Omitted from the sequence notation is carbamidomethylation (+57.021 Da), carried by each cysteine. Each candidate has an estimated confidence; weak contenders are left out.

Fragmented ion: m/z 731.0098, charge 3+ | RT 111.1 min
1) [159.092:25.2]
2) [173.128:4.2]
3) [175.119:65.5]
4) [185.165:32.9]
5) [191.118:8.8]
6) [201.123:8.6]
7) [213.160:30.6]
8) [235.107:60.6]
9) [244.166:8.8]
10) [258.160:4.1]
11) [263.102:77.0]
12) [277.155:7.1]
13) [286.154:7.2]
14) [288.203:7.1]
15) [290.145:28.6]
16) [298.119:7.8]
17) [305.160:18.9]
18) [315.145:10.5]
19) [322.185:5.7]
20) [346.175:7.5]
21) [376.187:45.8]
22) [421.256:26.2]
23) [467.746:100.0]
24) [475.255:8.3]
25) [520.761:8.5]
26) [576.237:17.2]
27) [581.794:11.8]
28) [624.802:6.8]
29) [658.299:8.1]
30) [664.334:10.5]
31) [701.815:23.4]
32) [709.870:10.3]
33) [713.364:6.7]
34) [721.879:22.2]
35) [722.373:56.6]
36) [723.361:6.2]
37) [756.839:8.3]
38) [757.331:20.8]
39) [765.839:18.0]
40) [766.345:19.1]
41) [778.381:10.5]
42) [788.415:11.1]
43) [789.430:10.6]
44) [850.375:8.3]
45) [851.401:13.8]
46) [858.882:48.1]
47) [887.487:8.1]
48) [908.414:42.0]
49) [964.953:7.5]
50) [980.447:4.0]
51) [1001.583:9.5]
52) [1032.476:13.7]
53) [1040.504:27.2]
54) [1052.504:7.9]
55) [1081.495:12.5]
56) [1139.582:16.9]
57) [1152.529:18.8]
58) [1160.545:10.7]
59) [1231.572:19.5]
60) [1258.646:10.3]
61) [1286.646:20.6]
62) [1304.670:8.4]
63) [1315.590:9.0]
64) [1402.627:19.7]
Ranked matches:
1) DFIVWQSYATEFKGNDDR | 99%
Elemental formula: C99H139N25O32 | Calculated monoisotopic mass: 2190.0018 Da | Share of listed intensity explained: 56% | Protein match: Uncharacterized protein (NEMVEDRAFT_v1g247592, A7SV43) | Protein positions: 114-131 | Species: Nematostella vectensis | Measured neutral mass: 2190.008 Da
Peak assignments: y1 175.119, y2 290.145, y5 576.237, y7 851.401, y8 980.447, y9 1081.495, y10 1152.529, y11 1315.590, y11(2+) 658.299, y12 1402.627, y12(2+) 701.815, y13(2+) 765.839, y14(2+) 858.882, y15(2+) 908.414, y16(2+) 964.953, b2 263.102, b3 376.187, b4 475.255, y13-H2O(2+) 756.839, y13-NH3(2+) 757.331, y14-NH3(2+) 850.375, a2 235.107, internal IV-CO 185.165, internal IV 213.160, internal VW-CO 258.160, internal VW 286.154, internal WQ 315.145, immonium W 159.092, y13(2+) isotope 766.345

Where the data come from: Species sampled: Nematostella vectensis. The enzyme used for digestion was trypsin. Fragment spectra were generated by HCD and measured on Q Exactive.